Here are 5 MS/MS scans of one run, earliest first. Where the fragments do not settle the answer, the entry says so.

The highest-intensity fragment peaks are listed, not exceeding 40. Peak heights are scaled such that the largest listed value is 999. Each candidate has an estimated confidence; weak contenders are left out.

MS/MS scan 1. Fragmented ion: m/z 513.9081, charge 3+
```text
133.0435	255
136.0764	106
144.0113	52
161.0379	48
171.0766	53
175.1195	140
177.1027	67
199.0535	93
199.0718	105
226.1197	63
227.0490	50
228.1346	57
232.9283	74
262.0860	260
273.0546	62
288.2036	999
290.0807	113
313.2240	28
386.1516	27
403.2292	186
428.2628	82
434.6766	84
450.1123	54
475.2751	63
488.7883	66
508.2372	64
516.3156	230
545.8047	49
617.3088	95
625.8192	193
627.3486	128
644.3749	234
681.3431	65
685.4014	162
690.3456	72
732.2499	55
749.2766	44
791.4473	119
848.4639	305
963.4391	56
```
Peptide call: C[+57.0215]EC[+57.0215]NKGFQLDLR, 99%
Bond coverage: 11 of 11
Explained peaks: 133.04 -> a1, 175.12 -> y1, 262.09 -> a2, 288.20 -> y2, 290.08 -> b2, 403.23 -> y3, 450.11 -> b3, 488.79 -> y8²⁺, 508.24 -> p-NH3³⁺, 516.32 -> y4, 545.80 -> y9²⁺, 617.31 -> y10-NH3²⁺, 625.82 -> y10²⁺, 627.35 -> y5-NH3, 644.37 -> y5, 681.34 -> y11-H2O²⁺, 690.35 -> y11²⁺, 732.25 -> b6-NH3, 749.28 -> b6, 791.45 -> y6, 848.46 -> y7

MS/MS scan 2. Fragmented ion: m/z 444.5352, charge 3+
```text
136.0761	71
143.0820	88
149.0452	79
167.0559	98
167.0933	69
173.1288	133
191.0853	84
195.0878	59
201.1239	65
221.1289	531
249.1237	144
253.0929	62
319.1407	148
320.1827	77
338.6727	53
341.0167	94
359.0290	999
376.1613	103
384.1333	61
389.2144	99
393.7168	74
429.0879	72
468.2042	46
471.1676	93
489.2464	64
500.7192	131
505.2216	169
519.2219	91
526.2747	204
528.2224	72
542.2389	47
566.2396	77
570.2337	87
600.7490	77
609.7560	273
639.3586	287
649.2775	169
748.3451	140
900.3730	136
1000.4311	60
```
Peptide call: LSMDHVC[+57.0215]LGHY, 99%
Bond coverage: 8 of 10
Explained peaks: 136.08 -> immonium Y, 173.13 -> a2, 201.12 -> b2, 319.14 -> y2, 376.16 -> y3, 384.13 -> int. MDH, 468.20 -> int. C[+57.0215]LGH, 471.17 -> int. SMDH, 489.25 -> y4, 500.72 -> y8²⁺, 566.24 -> y9²⁺, 600.75 -> y10-H2O²⁺, 609.76 -> y10²⁺, 649.28 -> y5, 748.35 -> y6, 1000.43 -> y8

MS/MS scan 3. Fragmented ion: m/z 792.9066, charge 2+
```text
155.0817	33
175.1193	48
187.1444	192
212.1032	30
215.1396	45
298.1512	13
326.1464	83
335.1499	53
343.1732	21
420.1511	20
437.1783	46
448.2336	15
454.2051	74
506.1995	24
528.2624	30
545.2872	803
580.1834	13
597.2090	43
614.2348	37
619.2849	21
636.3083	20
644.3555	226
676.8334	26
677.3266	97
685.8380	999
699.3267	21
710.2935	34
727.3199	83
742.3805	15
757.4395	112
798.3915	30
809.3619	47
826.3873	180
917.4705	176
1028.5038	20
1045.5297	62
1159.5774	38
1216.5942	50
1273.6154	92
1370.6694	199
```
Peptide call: TLPGGNQC[+57.0215]IVPIC[+57.0215]R, 99%
Bond coverage: 13 of 13
Explained peaks: 155.08 -> int. PG, 175.12 -> y1, 187.14 -> a2, 212.10 -> int. PGG, 215.14 -> b2, 326.15 -> int. PGGN, 335.15 -> y2, 448.23 -> y3, 454.21 -> int. PGGNQ, 528.26 -> y4-NH3, 545.29 -> y4, 614.23 -> int. PGGNQC[+57.0215], 644.36 -> y5, 677.33 -> y12-NH3²⁺, 685.84 -> y12²⁺, 742.38 -> y13²⁺, 757.44 -> y6, 917.47 -> y7, 1028.50 -> y8-NH3, 1045.53 -> y8, 1159.58 -> y9, 1216.59 -> y10, 1273.62 -> y11, 1370.67 -> y12

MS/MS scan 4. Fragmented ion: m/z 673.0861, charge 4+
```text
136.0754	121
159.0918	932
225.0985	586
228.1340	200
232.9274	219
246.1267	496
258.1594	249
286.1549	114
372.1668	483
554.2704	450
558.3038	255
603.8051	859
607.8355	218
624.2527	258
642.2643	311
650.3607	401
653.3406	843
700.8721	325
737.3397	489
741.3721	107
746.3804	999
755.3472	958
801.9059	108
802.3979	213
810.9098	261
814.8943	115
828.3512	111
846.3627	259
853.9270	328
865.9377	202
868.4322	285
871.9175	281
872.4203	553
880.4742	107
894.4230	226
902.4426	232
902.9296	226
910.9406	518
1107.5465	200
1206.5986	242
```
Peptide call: unknown

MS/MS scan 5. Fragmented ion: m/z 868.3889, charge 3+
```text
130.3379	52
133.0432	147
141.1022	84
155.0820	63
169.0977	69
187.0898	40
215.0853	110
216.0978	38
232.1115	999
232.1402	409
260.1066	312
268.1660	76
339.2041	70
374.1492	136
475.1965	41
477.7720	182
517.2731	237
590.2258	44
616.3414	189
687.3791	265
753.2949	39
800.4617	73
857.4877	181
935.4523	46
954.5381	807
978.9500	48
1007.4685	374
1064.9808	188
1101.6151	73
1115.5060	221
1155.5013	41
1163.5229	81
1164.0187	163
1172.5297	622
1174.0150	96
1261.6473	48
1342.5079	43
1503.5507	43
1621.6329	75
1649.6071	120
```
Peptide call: C[+57.0215]VNTDGSYRC[+57.0215]EC[+57.0215]FPGLAVGLDGR, 99%
Bond coverage: 14 of 22
Explained peaks: 133.04 -> a1, 155.08 -> int. PG, 216.10 -> int. NT, 232.11 -> a2, 232.14 -> y2, 260.11 -> b2, 268.17 -> int. PGL, 339.20 -> int. PGLA, 374.15 -> b3, 475.20 -> b4, 477.77 -> y10²⁺, 517.27 -> y5, 590.23 -> b5, 616.34 -> y6, 687.38 -> y7, 800.46 -> y8, 857.49 -> y9, 954.54 -> y10, 978.95 -> y17²⁺, 1007.47 -> y18²⁺, 1064.98 -> y19²⁺, 1101.62 -> y11, 1115.51 -> y20²⁺, 1163.52 -> y21-H2O²⁺, 1164.02 -> y21-NH3²⁺, 1172.53 -> y21²⁺, 1261.65 -> y12, 1342.51 -> b11, 1649.61 -> b13

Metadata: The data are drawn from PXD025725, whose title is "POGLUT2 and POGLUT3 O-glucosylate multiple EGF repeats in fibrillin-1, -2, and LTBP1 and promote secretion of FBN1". The sample material stems from Homo sapiens. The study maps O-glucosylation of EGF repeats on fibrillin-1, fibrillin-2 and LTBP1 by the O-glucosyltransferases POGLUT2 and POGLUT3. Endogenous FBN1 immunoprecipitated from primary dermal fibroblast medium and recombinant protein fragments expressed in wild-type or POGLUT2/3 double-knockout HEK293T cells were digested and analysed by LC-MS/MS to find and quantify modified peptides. Conditions of this sample: strain: HEK293T; material: recombinant protein purified from conditioned medium; genotype: POGLUT2 and POGLUT3 double knockout; protein: FBN1 N-terminal fragment. Proteins were cut into peptides with trypsin. MS/MS on Q Exactive, fragmentation by HCD.